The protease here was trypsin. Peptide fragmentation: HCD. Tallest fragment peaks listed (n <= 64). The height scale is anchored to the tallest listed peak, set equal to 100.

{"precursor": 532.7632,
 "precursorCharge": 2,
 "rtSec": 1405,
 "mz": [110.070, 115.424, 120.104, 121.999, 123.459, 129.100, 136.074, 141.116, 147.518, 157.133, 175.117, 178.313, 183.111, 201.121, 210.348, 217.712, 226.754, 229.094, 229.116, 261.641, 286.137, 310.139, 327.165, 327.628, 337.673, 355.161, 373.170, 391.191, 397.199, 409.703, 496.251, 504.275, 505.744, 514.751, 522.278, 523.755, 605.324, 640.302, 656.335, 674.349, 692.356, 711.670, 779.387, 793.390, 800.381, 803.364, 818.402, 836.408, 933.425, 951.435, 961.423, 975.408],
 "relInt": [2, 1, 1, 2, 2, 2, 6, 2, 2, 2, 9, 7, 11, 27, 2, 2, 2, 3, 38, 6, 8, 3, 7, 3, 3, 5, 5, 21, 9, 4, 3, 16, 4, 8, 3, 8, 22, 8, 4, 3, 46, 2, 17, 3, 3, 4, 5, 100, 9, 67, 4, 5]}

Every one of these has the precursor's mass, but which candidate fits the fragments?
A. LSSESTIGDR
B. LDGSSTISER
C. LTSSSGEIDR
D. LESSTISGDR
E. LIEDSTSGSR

Candidate B.

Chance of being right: 99%
Fragment annotation: 836.408 = y8 | 951.435 = y9 | 692.356 = y6 | 229.116 = b2 | 201.121 = a2 | 605.324 = y5 | 391.191 = y3 | 779.387 = y7 | 504.275 = y4 | 933.425 = y9-H2O | 175.117 = y1 | 523.755 = precursor-H2O²⁺ | 286.137 = b3 | 373.170 = b4 | 818.402 = y8-H2O | 355.161 = b4-H2O | 409.703 = y8-H2O²⁺ | 337.673 = y6-H2O²⁺
Likely co-fragmented peptide: RVHEVGDYGSTGYR (3+, m/z 532.59): 496.251 = y4 | 522.278 = b4 | 640.302 = y6 | 793.390 = b7 | 803.364 = y7 | 975.408 = y9